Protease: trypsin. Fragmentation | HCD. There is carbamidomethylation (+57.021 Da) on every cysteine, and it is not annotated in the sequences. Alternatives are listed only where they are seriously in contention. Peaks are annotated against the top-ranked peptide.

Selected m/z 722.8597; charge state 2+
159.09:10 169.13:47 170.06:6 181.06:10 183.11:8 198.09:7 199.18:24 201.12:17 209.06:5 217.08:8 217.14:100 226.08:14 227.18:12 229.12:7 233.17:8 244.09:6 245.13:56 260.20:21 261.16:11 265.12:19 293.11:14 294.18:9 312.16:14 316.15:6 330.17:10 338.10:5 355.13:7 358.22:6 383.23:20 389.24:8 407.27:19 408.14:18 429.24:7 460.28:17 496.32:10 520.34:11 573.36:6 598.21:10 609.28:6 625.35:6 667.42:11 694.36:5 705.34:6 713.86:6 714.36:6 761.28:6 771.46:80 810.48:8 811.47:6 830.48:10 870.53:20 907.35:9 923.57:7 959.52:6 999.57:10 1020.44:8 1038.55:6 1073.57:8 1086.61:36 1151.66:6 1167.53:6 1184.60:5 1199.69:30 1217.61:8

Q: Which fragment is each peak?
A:
226.08,b2-NH3+
260.20,y2+
355.13,b3-NH3+
407.27,y3+
520.34,y4+
598.21,b5-NH3+
667.42,y5+
713.86,prec-H2O++
714.36,prec-NH3++
761.28,b6-NH3+
830.48,y6+
907.35,b7-H2O+
959.52,y7+
1020.44,b8-H2O+
1073.57,y8+
1167.53,b9-H2O+
1184.60,y9-H2O+

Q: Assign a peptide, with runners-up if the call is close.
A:
1. QNENEYFLFIK, 99%

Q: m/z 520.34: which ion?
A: At m/z 520.34 the ion is y4+, which denotes the last 4 residues (LFIK), charge 1+.

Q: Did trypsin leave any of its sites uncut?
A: None were missed.